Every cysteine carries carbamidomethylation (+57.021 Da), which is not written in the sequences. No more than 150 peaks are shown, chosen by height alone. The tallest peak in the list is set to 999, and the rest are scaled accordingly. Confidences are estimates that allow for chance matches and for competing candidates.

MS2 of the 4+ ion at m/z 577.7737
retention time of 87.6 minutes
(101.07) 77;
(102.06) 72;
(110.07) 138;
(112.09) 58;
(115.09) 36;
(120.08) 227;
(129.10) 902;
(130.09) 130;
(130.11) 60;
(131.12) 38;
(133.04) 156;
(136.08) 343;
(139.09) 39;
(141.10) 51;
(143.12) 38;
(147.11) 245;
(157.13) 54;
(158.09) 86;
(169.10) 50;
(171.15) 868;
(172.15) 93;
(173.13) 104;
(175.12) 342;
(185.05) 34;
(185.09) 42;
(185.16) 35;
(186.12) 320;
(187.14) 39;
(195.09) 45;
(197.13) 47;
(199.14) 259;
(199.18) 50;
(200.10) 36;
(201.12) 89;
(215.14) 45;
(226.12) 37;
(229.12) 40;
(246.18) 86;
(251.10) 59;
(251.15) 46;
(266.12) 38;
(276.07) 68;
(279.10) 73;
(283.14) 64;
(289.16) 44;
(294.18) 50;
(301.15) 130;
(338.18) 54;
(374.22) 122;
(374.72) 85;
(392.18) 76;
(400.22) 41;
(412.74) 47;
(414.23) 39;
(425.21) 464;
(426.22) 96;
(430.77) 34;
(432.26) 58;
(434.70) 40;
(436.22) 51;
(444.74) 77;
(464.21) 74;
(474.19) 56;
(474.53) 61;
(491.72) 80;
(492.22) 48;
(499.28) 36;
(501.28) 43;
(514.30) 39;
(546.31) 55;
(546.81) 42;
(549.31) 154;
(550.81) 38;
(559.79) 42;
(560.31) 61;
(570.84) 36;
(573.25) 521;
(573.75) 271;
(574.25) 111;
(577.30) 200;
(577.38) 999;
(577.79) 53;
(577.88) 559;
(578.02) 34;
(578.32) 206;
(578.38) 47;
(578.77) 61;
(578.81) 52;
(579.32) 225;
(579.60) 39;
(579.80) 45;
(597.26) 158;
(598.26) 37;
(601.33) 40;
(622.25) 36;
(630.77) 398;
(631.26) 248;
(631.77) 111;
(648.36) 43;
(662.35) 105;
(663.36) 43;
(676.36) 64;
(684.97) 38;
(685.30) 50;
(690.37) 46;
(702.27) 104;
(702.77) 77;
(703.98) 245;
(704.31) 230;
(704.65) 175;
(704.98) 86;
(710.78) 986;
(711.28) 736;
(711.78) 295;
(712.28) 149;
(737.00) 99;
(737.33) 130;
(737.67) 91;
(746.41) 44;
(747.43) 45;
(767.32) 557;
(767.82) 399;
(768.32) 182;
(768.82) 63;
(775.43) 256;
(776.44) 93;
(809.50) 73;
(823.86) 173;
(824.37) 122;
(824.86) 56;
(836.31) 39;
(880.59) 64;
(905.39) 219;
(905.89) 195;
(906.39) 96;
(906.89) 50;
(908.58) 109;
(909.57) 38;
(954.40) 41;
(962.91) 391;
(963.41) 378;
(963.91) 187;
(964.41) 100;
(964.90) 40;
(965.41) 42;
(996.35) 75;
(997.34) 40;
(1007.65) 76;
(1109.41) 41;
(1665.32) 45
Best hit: VVGKDYLLCDYNRDGDSYR 0.99
Modifications: only the fixed ones; Chemical formula: C99H150N28O34S; Calculated monoisotopic mass: 2307.0590 Da; Error: +2.9 ppm; Explained intensity: 63%; Bond coverage: 16 of 18
Fragment annotation:
- y1, 175.12
- y2, 338.18
- y3, 425.21
- y5, 597.26
- y7^2+, 434.70
- y8^2+, 491.72
- y9^2+, 573.25
- y10^2+, 630.77
- y11^2+, 710.78
- y11^3+, 474.19
- y12^2+, 767.32
- y13^2+, 823.86
- y14^2+, 905.39
- y15^2+, 962.91
- y16^3+, 684.97
- y17^3+, 703.98
- y18^3+, 737.00
- b2, 199.14
- b5, 499.28
- b6, 662.35
- b7, 775.43
- y1-NH3, 158.09
- y10-NH3^2+, 622.25
- y11-NH3^2+, 702.27
- y15-NH3^2+, 954.40
- a2, 171.15
- internal-GK, 186.12
- internal-SY, 251.10
- internal-CD, 276.07
- internal-DY, 279.10
- internal-GKD, 301.15
- internal-DYL, 392.18
- internal-VGKD, 400.22
- internal-GKDY, 464.21
- R-NH3 immonium, 112.09
- C(cam) immonium, 133.04
- Y immonium, 136.08
- a2 13C, 172.15
- y3 13C, 426.22
- y11^3+ 13C, 474.53
- y8^2+ 13C, 492.22
- y9^2+ 13C, 573.75
- y9^2+ 13C2, 574.25
- y5 13C, 598.26
- y10^2+ 13C, 631.26
- y10^2+ 13C2, 631.77
- b6 13C, 663.36
- y16^3+ 13C, 685.30
- y11-NH3^2+ 13C, 702.77
- y17^3+ 13C, 704.31
- y17^3+ 13C2, 704.65
- y17^3+ 13C3, 704.98
- y11^2+ 13C, 711.28
- y11^2+ 13C2, 711.78
- y11^2+ 13C3, 712.28
- y18^3+ 13C, 737.33
- y18^3+ 13C2, 737.67
- y12^2+ 13C, 767.82
- y12^2+ 13C2, 768.32
- y12^2+ 13C3, 768.82
- b7 13C, 776.44
- y13^2+ 13C, 824.37
- y14^2+ 13C, 905.89
- y14^2+ 13C2, 906.39
- y14^2+ 13C3, 906.89
- y15^2+ 13C, 963.41
- y15^2+ 13C2, 963.91
- y15^2+ 13C3, 964.41

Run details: Derived from Homo sapiens. Recorded for this sample: strain: primary erythroid progenitor (CFU-E) cells; material: whole cell lysate; clinical group: healthy donor; treatment: unstimulated, growth factor deprived; method: label-free LC-MS/MS, Q Exactive. Enzyme: trypsin. The technique used to fragment the peptides was HCD.